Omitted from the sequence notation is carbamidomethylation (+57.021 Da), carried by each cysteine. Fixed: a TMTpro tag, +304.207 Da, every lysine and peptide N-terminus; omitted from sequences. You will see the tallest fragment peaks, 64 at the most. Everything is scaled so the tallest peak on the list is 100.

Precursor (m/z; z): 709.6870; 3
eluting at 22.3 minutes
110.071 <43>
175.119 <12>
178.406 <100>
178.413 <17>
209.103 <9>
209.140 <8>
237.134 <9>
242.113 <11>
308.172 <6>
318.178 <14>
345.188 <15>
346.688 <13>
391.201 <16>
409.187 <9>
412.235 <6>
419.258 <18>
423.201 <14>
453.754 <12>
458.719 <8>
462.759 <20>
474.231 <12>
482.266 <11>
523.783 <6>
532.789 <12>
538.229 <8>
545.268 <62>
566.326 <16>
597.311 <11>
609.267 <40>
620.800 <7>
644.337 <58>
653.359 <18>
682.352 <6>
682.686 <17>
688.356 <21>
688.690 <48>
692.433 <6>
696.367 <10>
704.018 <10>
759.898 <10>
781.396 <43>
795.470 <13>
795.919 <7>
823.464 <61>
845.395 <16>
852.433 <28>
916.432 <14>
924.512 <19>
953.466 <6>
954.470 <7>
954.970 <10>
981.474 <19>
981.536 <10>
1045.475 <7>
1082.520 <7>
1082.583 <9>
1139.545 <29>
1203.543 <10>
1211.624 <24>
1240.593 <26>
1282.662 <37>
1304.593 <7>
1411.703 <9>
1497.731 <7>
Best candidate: NFSGLTGTEAHVAESM[Oxidation]R
Estimated confidence: 0.99
Mods: oxidation on M16
Molecular formula: C83[13C]7H144N24[15N]2O31S
Precursor mass error: +0.2 ppm
Bonds covered: 13 of 16
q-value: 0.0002
Taxon: Homo sapiens
Precursor neutral mass: 2126.039 Da
Stretches of unproven order: G4-L5, H11-V12, S15-M16
Identified fragments:
imm H	110.071
y1	175.119
internal-AHV	308.172
y3-CH4SO	345.188
y7-CH4SO++	391.201
y3	409.187
b1	419.258
y7++	423.201
y8++	458.719
y4-CH4SO	474.231
y4	538.229
y5-CH4SO	545.268
b2	566.326
y5	609.267
y6-CH4SO	644.337
b3	653.359
precursor-CH4SO+++	688.356
precursor-CH4SO+++ M+1	688.690
precursor-NH3+++	704.018
b12++	759.898
y7-CH4SO	781.396
a5	795.470
b5	823.464
y7	845.395
y8-CH4SO	852.433
y8	916.432
b6	924.512
y9-CH4SO	981.474
b7	981.536
y9	1045.475
y10-CH4SO	1082.520
b8	1082.583
y11-CH4SO	1139.545
y11	1203.543
b9	1211.624
y12-CH4SO	1240.593
b10	1282.662
y12	1304.593
y15-CH4SO	1497.731

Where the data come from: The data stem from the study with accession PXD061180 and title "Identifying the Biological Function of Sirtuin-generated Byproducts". The sample material stems from Homo sapiens. Digested with trypsin. Mass spectrometer: Orbitrap Fusion Lumos. Fragmentation method: HCD.